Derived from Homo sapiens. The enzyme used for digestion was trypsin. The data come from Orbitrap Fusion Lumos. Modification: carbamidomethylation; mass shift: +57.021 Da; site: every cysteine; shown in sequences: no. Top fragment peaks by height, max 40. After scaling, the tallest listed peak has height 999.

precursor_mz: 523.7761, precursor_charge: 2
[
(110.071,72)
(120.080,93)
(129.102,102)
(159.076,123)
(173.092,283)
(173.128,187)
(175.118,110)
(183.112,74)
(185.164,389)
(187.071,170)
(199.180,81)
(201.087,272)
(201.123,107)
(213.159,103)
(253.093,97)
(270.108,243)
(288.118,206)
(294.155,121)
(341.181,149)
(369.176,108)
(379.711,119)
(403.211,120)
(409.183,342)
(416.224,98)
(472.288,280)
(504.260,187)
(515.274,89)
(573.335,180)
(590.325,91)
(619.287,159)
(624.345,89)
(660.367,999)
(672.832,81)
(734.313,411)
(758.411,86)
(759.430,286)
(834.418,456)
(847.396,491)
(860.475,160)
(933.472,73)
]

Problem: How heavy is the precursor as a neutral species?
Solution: Using (m/z − 1.00728) × 2, the mass is 1045.538 Da.

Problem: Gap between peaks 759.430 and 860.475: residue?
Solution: The spacing of 101.045 matches threonine (T), whose residue mass is 101.048.

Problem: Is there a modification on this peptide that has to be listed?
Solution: No, nothing to report.

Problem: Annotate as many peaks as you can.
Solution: y6 at 660.367; y7 at 759.430; y4 at 472.288; b3-H2O at 270.108; b3 at 288.118; y5 at 573.335; b2 at 187.071; y8 at 860.475; a2 at 159.076; y1 at 175.118; b4-H2O at 369.176

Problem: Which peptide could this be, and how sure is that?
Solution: {"GETVSTPLSR": "high, 99%"}

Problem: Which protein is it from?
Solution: Unconventional myosin-VIIa (MYO7A, Q13402), residues 379 to 388.

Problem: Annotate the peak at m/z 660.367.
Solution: The peak at m/z 660.367 is y6: the last 6 residues (STPLSR), charge 1+.